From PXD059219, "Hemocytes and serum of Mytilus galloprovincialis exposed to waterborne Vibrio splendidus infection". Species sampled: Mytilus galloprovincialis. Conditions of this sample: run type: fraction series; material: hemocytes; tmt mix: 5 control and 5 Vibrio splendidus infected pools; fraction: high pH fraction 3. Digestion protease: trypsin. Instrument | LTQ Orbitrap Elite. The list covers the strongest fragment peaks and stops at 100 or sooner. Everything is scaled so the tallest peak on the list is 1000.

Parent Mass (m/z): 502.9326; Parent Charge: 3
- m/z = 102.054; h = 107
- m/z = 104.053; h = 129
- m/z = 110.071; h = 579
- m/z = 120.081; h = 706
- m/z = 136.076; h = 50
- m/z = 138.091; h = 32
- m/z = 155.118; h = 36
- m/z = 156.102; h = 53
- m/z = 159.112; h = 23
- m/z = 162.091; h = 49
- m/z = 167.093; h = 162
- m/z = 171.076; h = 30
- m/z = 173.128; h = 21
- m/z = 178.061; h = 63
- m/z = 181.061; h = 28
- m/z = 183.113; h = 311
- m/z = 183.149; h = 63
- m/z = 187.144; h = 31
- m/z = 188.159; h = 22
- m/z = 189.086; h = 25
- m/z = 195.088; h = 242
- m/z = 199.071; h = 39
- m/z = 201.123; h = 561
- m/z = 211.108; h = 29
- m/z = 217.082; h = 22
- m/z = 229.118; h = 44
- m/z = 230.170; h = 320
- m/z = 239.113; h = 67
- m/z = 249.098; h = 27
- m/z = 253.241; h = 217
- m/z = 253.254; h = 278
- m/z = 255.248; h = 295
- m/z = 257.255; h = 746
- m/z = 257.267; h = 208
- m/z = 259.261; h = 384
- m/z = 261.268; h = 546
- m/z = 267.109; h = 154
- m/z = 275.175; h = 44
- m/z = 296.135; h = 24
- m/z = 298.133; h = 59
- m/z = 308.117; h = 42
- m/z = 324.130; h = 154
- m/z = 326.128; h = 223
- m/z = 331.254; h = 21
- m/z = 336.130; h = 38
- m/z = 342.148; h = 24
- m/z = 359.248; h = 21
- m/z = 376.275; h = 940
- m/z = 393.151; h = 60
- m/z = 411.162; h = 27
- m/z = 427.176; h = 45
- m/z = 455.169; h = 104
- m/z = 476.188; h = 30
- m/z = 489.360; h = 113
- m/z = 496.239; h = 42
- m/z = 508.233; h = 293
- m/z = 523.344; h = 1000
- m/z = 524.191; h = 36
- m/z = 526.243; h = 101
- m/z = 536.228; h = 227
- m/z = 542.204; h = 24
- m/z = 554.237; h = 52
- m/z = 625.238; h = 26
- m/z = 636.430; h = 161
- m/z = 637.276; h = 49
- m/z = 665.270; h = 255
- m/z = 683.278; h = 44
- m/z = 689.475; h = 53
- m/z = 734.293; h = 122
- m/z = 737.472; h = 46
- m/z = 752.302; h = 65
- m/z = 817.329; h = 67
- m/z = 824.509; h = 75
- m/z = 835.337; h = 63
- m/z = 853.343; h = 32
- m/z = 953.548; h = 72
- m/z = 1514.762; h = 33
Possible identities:
#1 EVMGHESTLFK[TMT6plex]: 99%
Calculated monoisotopic mass: 1505.7751 Da | Protein: Actin-modulator (MGAL_10B082711, A0A8B6HGI4) | Measured neutral mass: 1505.776 Da
Explained peaks:
* 102.054 = a1
* 104.053 = M immonium
* 110.071 = H immonium
* 120.081 = F immonium
* 167.093 = GH-28 internal
* 171.076 = ST-18 internal
* 189.086 = ST internal
* 195.088 = GH internal
* 199.071 = ES-18 internal
* 201.123 = a2
* 211.108 = b2-18
* 217.082 = ES internal
* 229.118 = b2
* 230.170 = intact tag
* 239.113 = HE-28 internal
* 249.098 = HE-18 internal
* 267.109 = HE internal
* 324.130 = GHE internal
* 326.128 = MGH internal
* 342.148 = b6^2+
* 359.248 = y1-17
* 376.275 = y1
* 411.162 = GHES internal
* 427.176 = b8-18^2+
* 455.169 = MGHE internal
* 523.344 = y2
* 526.243 = a5
* 536.228 = b5-18
* 554.237 = b5
* 636.430 = y3
* 665.270 = b6-18
* 683.278 = b6
* 737.472 = y4
* 752.302 = b7-18
* 824.509 = y5
* 853.343 = b8-18
* 953.548 = y6